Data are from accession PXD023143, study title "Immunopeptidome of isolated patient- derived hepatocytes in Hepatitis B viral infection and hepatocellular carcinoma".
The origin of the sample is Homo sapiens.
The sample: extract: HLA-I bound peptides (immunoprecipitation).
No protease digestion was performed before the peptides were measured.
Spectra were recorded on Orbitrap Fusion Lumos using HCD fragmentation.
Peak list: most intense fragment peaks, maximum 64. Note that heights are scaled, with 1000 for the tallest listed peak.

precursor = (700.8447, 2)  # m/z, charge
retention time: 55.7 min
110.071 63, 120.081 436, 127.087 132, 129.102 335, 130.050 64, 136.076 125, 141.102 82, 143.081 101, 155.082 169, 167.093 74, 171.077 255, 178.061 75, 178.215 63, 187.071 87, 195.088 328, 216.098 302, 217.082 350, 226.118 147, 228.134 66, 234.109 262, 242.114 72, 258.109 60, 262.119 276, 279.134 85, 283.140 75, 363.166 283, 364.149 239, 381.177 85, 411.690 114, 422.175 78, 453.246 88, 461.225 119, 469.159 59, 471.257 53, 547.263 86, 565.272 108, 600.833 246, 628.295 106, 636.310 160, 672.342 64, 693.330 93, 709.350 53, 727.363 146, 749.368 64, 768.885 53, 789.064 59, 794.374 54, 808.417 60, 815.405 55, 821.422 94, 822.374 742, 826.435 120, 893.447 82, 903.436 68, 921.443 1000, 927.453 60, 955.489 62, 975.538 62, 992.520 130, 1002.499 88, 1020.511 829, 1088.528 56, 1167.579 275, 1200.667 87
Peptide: GHPSSVAGEVVFNT
Probability: 99%
Modified residues: none
Cleavages seen: 8 of 13
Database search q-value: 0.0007
Source protein: Carbamoyl-phosphate synthase [ammonia], mitochondrial (CPS1, P31327)
Species: Homo sapiens
Observed mass: 1399.675 Da
Fragment matches:
b10+	921.443
b11+	1020.511
b9+	822.374
imm F	120.081
y2-NH3+	217.082
b2+	195.088
y2-H2O+	216.098
y3-H2O+	363.166
int. FN	262.119
b12+	1167.579
y2+	234.109
y3-NH3+	364.149
b7+	636.310
a11+	992.520
b10++	461.225
b9++	411.690
b6+	565.272
b8+	693.330
b11-H2O+	1002.499
int. GE	187.071
b6-H2O+	547.263
y3+	381.177
a10+	893.447
a2+	167.093
b10-H2O+	903.436
int. VAG	228.134
imm H	110.071
int. AGE	258.109
a9+	794.374